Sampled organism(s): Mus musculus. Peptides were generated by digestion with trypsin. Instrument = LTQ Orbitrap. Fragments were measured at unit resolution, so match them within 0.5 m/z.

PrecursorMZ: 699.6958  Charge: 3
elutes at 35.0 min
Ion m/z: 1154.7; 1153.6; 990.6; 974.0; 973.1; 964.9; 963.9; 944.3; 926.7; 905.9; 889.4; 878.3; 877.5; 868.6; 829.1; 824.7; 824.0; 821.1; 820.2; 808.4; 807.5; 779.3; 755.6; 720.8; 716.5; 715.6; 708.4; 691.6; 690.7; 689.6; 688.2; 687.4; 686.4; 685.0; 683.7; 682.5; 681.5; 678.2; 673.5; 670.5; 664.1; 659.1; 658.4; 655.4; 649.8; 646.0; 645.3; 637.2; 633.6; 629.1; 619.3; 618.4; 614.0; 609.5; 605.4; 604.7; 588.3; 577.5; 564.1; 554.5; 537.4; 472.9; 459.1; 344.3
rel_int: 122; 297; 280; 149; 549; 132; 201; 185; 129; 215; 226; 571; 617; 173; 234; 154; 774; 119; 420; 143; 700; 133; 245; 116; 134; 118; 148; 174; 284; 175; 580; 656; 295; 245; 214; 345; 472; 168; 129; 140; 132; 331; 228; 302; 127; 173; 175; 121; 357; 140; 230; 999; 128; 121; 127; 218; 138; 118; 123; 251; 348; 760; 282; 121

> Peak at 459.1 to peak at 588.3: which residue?
The residue matching the gap of 129.2 is glutamate (E), residue mass 129.0.

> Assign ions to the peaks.
344.3,y3
459.1,y4
588.3,y5
889.4,y8
990.6,y9
1153.6,y10
577.5,y10++
708.4,b6
807.5,b7
472.9,b8++
554.5,b9++
633.6,b11++
755.6,b13++
820.2,b14++
877.5,b15++
905.9,b16++
973.1,b17++
868.6,b15-H2O++
604.7,b10++ or b16+++
646.0,y11++ or y17+++
808.4,b7 13C
1154.7,y10 13C

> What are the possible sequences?
#1 R[Label:13C(6)]GQTC[Carbamidomethyl]VVHYTGMLEDGK[Label:13C(6)]K[Label:13C(6)], probability 99%

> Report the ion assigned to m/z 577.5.
The peak at m/z 577.5 is y10++: the last 10 residues (YTGMLEDGKK), charge 2+.

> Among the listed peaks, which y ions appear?
y3, y4, y5, y8, y9 and y10.

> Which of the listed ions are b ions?
b6, b7, b8, b9, b11, b13, b14, b15, b16 and b17.